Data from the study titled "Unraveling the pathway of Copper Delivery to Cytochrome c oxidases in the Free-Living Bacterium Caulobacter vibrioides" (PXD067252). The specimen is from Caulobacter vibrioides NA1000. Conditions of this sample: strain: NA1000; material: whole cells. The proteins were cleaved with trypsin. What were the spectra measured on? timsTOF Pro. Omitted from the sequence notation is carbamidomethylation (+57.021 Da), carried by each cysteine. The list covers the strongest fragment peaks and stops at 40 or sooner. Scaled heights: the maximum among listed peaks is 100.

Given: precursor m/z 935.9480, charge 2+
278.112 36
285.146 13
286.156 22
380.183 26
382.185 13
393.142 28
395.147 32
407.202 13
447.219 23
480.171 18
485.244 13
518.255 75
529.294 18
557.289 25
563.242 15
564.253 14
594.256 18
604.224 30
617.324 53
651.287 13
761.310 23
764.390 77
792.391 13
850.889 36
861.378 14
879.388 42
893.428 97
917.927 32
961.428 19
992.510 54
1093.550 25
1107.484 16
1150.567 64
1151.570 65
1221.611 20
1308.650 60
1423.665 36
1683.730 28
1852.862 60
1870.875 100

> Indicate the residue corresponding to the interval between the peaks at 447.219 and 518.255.
The gap amounts to 71.036; the matching residue is alanine (A) at residue mass 71.037.

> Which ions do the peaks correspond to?
447.22 -> y4 | 518.26 -> y5 | 617.32 -> y6 | 764.39 -> y7 | 893.43 -> y8 | 992.51 -> y9 | 1093.55 -> y10 | 1150.57 -> y11 | 1221.61 -> y12 | 1308.65 -> y13 | 1423.67 -> y14 | 850.89 -> y16(2+) | 563.24 -> b5 | 879.39 -> b9 | 1107.48 -> b11 | 1683.73 -> y16-NH3 | 761.31 -> b8-NH3 | 861.38 -> b9-H2O | 961.43 -> b10-NH3 | 1870.88 -> precursor | 278.11 -> internal NY | 393.14 -> internal NYD | 480.17 -> internal NYDS | 1151.57 -> y11 13C

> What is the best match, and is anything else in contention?
AVNYDSAGTVEFVAGQDK
Reliability: 99%
Runners-up: n/a